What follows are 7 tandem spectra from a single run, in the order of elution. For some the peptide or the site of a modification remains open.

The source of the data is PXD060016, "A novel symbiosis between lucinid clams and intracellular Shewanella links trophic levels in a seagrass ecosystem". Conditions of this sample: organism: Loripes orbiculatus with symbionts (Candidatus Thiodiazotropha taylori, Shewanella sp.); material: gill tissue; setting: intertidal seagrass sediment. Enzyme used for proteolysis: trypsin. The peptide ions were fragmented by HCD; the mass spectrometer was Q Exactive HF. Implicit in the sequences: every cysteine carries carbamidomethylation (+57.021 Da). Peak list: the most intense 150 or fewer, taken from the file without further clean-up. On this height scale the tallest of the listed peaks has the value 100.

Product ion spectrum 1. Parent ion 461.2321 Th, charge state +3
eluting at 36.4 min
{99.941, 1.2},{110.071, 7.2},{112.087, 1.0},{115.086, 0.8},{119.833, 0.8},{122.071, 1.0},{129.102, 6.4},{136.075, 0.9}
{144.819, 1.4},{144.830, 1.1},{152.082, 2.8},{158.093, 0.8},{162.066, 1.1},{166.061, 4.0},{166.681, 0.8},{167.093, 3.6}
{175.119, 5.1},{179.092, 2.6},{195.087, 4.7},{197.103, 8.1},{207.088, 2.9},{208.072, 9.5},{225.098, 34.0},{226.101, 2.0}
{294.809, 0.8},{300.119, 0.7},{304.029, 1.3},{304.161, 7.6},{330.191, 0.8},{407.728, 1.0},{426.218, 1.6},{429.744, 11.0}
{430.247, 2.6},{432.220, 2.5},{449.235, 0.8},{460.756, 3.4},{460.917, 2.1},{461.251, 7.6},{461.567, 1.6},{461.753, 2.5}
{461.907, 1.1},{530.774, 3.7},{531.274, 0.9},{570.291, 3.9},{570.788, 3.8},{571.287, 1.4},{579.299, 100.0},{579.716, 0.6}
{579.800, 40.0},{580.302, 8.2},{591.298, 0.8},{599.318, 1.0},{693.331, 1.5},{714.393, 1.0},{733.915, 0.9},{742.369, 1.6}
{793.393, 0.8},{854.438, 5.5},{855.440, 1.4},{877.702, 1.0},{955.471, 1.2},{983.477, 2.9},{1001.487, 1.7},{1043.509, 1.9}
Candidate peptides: no reliable match

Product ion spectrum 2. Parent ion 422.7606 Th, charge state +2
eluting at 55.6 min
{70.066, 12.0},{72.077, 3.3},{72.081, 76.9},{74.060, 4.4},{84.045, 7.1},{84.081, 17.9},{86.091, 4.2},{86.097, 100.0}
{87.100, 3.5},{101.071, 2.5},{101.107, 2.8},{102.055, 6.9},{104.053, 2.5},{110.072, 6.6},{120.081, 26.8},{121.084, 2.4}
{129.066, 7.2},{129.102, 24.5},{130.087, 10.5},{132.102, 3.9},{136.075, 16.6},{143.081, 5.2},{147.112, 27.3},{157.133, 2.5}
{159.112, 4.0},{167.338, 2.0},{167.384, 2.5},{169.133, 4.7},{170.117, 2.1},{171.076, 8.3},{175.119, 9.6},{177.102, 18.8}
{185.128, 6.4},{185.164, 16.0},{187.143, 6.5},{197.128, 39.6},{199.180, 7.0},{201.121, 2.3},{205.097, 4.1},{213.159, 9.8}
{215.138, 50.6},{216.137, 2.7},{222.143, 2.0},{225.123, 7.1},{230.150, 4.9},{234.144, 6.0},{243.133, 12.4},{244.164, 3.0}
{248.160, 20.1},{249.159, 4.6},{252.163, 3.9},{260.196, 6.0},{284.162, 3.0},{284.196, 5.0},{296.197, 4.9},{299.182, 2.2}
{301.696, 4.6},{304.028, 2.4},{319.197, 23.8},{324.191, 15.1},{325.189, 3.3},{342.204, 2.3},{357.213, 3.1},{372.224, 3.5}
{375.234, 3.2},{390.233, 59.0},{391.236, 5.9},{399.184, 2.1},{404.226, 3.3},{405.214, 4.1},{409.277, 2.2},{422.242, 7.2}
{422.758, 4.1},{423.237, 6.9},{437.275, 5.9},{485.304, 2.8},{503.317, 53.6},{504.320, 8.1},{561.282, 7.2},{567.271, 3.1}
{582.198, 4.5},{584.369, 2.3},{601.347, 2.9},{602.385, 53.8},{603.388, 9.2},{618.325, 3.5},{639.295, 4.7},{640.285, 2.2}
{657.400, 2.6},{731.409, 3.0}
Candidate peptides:
#1 EIVLAATK	95%
Fragment assignments: 72.081 imm V, 74.060 imm T, 84.045 imm E-H2O, 84.081 imm K-NH3, 86.097 imm L/I, 87.100 imm L/I isotope, 101.107 imm K, 102.055 a1, 129.102 y1-H2O, 130.087 y1-NH3, 143.081 int(AA), 147.112 y1, 157.133 int(LA-CO), 185.128 int(LA), 185.164 int(IV-CO), 213.159 int(IV), 215.138 a2, 225.123 b2-H2O, 230.150 y2-H2O, 243.133 b2, 248.160 y2, 252.163 y5++, 284.196 int(VLA), 301.696 y6++, 319.197 y3, 324.191 b3-H2O, 342.204 b3, 357.213 int(LAAT), 372.224 y4-H2O, 390.233 y4, 391.236 y4 isotope, 422.758 p++, 437.275 b4-H2O, 485.304 y5-H2O, 503.317 y5, 504.320 y5 isotope, 584.369 y6-H2O, 602.385 y6, 603.388 y6 isotope

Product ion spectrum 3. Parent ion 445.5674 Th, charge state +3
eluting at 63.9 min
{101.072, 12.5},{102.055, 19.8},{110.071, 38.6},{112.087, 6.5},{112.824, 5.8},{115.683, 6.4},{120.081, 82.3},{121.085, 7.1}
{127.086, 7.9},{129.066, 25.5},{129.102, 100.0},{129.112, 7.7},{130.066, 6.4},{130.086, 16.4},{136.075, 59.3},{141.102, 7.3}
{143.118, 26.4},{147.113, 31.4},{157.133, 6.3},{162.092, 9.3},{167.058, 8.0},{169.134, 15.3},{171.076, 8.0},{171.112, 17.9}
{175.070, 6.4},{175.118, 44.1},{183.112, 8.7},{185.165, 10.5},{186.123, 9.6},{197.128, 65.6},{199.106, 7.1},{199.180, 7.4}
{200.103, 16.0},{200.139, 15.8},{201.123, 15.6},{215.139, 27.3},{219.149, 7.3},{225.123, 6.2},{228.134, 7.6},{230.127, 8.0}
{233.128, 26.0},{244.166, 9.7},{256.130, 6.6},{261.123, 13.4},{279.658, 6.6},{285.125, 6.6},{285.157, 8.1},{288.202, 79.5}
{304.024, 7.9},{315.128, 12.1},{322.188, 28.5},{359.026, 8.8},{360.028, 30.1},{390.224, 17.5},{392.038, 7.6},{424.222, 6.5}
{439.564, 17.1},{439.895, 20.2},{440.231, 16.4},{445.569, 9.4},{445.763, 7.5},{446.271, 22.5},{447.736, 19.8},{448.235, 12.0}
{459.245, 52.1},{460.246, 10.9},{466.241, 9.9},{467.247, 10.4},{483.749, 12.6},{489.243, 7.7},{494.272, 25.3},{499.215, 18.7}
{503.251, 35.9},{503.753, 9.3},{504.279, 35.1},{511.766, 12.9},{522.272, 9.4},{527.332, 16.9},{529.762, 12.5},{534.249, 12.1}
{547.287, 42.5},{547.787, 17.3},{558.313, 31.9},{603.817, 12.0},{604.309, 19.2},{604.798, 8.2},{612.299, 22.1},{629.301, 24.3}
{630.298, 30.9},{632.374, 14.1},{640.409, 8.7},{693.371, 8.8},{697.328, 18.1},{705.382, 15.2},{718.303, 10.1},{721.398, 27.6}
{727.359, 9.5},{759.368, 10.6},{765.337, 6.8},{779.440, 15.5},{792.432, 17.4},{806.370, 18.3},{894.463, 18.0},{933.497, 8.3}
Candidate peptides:
#1 ESGKDLFVHFR	85%
#2 something unlisted	15%
Fragment assignments: 102.055 a1, 110.071 imm H, 112.087 imm R-NH3, 120.081 imm F, 121.085 imm F isotope, 129.112 imm R, 175.118 y1, 230.127 y3++, 279.658 y4++, 322.188 y2, 439.564 p-H2O+++, 439.895 p-NH3+++, 440.231 p-NH3+++ isotope, 445.569 p+++, 459.245 y3, 460.246 y3 isotope, 467.247 y7++, 499.215 b5-H2O, 504.279 int(KDLF), 558.313 y4, 612.299 b6-H2O, 630.298 b6, 705.382 y5, 759.368 b7-H2O, 933.497 y7

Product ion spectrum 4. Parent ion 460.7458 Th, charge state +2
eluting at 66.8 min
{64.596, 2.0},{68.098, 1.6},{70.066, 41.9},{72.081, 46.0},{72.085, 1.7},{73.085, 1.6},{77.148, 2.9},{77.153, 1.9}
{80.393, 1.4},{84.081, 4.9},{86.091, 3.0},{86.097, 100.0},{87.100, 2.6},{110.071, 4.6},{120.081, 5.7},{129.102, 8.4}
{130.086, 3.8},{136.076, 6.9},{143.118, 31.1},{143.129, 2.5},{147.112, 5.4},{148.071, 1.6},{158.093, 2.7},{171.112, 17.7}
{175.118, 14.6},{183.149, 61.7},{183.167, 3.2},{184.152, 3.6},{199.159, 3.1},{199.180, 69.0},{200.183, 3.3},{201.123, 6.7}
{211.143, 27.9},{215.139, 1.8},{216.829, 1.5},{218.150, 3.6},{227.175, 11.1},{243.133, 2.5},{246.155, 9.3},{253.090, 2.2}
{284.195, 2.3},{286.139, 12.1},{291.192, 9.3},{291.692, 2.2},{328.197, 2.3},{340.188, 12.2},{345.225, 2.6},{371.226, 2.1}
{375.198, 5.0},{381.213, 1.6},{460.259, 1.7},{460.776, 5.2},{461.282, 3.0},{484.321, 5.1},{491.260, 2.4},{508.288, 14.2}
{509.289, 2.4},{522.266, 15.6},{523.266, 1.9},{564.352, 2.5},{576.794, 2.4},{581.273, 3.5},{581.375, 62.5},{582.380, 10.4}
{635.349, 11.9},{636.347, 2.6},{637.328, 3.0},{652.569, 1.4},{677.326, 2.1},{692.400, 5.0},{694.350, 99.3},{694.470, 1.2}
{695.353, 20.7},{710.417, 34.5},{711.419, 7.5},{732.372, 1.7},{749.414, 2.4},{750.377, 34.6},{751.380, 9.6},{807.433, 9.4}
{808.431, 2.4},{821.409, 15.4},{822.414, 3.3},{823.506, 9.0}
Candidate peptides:
#1 VADLFEAR	98%
Fragment assignments: 72.081 imm V, 73.085 imm V isotope, 86.097 imm L/I, 87.100 imm L/I isotope, 120.081 imm F, 143.118 a2, 158.093 y1-NH3, 171.112 b2, 175.118 y1, 246.155 y2, 286.139 b3, 375.198 y3, 381.213 b4-H2O, 522.266 y4, 523.266 y4 isotope, 635.349 y5, 636.347 y5 isotope, 732.372 y6-H2O, 750.377 y6, 751.380 y6 isotope, 821.409 y7, 822.414 y7 isotope

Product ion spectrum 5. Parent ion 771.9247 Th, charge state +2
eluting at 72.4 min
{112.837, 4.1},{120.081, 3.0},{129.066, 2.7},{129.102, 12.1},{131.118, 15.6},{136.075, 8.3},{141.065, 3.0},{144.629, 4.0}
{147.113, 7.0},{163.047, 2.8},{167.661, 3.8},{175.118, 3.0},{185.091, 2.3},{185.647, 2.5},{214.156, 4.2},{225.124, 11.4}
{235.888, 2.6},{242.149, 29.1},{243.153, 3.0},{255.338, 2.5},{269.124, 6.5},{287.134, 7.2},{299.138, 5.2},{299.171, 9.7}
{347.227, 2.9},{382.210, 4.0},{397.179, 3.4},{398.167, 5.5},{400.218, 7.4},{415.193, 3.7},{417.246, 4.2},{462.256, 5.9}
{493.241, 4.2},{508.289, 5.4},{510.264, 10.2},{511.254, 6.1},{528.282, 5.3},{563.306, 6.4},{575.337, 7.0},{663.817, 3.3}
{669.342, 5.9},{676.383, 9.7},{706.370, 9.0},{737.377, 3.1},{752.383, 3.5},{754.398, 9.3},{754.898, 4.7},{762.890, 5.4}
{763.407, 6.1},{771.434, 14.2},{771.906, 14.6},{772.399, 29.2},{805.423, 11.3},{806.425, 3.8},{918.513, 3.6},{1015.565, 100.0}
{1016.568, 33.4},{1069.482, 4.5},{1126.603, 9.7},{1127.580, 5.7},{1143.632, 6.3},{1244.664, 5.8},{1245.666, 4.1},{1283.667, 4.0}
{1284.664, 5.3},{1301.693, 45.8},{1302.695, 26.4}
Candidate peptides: no peptide assigned

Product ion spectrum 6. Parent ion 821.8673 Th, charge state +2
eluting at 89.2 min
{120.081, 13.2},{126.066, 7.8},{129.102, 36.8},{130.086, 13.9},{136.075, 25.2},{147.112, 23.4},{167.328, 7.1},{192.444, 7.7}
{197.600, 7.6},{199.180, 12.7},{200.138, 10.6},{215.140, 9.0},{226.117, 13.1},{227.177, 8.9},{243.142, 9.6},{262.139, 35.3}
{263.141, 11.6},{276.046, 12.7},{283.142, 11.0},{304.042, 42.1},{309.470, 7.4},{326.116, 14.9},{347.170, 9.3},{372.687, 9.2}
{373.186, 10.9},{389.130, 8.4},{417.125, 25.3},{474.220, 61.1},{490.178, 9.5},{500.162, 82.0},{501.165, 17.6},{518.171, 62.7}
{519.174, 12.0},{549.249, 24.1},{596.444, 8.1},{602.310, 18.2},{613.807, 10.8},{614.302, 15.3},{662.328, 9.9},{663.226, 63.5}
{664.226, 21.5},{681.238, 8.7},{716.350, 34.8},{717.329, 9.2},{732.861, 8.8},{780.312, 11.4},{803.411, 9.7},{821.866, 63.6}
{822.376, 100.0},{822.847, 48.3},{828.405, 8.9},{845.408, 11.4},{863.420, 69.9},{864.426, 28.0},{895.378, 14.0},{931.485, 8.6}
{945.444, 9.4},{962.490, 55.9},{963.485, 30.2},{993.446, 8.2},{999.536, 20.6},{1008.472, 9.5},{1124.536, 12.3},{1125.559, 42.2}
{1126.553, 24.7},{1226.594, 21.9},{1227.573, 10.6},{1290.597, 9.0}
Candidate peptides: unknown

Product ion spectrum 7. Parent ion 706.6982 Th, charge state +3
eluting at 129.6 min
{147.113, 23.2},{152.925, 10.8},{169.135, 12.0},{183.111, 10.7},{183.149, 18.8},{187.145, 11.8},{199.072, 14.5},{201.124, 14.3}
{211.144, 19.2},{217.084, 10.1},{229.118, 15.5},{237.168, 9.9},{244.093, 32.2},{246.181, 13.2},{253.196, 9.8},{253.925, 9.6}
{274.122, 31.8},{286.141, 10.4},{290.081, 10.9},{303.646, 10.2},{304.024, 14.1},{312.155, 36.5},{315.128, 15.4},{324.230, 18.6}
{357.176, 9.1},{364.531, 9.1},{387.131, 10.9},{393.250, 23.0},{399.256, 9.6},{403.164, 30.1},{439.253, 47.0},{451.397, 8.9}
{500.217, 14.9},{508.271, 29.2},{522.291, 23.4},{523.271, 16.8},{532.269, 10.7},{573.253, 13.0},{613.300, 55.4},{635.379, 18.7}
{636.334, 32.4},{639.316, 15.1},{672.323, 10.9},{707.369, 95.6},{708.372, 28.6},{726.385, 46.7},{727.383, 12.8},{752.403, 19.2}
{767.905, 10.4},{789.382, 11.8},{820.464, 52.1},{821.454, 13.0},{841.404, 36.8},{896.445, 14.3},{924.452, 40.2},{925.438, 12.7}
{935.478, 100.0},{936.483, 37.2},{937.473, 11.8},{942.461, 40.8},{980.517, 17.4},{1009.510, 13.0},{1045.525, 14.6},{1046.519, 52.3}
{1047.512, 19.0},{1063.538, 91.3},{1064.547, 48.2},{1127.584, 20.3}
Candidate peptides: unassigned